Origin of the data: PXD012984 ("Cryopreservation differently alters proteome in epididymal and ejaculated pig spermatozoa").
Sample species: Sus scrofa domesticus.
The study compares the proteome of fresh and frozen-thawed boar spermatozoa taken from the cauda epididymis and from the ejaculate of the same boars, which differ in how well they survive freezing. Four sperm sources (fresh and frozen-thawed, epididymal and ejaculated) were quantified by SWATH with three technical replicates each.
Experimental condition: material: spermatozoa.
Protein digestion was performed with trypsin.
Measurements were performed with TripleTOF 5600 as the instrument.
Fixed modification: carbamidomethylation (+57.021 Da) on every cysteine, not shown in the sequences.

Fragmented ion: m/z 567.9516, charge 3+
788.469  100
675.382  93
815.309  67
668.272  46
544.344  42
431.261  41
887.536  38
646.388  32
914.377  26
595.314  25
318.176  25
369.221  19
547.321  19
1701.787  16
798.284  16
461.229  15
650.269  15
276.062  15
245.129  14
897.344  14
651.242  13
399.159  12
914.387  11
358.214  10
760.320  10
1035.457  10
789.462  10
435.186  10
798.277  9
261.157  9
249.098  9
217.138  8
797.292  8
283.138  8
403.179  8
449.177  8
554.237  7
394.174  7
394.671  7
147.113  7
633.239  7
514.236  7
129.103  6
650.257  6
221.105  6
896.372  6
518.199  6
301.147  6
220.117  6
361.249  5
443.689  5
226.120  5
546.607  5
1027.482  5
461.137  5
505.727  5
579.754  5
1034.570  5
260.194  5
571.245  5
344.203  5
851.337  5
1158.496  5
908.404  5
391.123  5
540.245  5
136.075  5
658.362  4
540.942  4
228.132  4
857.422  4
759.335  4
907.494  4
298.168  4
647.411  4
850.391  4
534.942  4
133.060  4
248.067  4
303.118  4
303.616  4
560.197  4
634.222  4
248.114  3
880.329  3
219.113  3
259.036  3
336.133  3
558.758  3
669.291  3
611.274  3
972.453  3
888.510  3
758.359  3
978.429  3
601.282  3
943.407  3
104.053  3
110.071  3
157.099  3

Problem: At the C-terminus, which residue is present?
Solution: Lysine (K).

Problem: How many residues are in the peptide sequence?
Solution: Peptide length = 15 residues.

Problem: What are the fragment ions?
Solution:
104.05  Imm-M
110.07  Imm-H
129.10  y1-H2O
147.11  y1
248.11  b2-H2O
249.10  b2-NH3
261.16  y2
301.15  y3-NH3
318.18  y3
336.13  b3-NH3
358.21  int IML
399.16  b7-H2O 2+
431.26  y4
449.18  b8-NH3 2+
505.73  b9-NH3 2+
514.24  b9 2+
544.34  y5
554.24  b5
571.25  b10-NH3 2+
579.75  b10 2+
650.27  b6-H2O
651.24  b6-NH3
658.36  y6-NH3
668.27  b6
675.38  y6
788.47  y7
797.29  b7-H2O
798.28  b7-NH3
815.31  b7
887.54  y8
896.37  b8-H2O
897.34  b8-NH3
914.38  b8
1034.57  y9
1158.50  b10

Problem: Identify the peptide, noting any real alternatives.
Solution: QHSNSNM[Oxidation]VIMLIGNK
Estimated probability: 99%

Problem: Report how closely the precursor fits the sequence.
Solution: The calculated m/z comes out at 567.9519, for an error of -0.5 ppm.

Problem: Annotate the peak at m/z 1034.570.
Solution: For m/z 1034.570, the assignment is y9: the last 9 residues (MVIMLIGNK), charge 1+.